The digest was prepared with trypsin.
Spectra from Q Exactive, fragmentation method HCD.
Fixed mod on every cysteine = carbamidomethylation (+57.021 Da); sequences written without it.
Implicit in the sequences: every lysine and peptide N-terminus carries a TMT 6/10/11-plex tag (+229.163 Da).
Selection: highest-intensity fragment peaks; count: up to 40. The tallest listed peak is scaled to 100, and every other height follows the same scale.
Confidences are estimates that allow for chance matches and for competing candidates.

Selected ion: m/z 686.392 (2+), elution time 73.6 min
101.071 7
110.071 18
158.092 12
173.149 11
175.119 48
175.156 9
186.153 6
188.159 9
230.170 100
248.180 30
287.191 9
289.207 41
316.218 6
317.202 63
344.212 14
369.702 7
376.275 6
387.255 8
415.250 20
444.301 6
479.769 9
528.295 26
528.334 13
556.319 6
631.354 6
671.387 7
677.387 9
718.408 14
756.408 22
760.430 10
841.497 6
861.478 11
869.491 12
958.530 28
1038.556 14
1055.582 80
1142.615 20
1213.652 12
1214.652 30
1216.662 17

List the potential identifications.
- SPPTSGLQSLR (prob. 99%)

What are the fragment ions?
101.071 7 imm Q
110.071 18 n/a
158.092 12 y1-NH3
173.149 11 n/a
175.119 48 y1
175.156 9 n/a
186.153 6 n/a
188.159 9 n/a
230.170 100 cleaved tag
248.180 30 n/a
287.191 9 n/a
289.207 41 a1
316.218 6 n/a
317.202 63 b1
344.212 14 n/a
369.702 7 n/a
376.275 6 n/a
387.255 8 n/a
415.250 20 n/a
444.301 6 n/a
479.769 9 y9++
528.295 26 y10++
528.334 13 n/a
556.319 6 n/a
631.354 6 n/a
671.387 7 n/a
677.387 9 precursor-H2O++
718.408 14 n/a
756.408 22 b6
760.430 10 y7
841.497 6 a7
861.478 11 y8
869.491 12 b7
958.530 28 y9
1038.556 14 y10-NH3
1055.582 80 y10
1142.615 20 n/a
1213.652 12 n/a
1214.652 30 n/a
1216.662 17 n/a

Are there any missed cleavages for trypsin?
Count: 0.

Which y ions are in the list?
y1, y7, y8, y9 and y10.

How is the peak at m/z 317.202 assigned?
The peak at m/z 317.202 is the ion b1, which here means the first residue (S), charge 1+.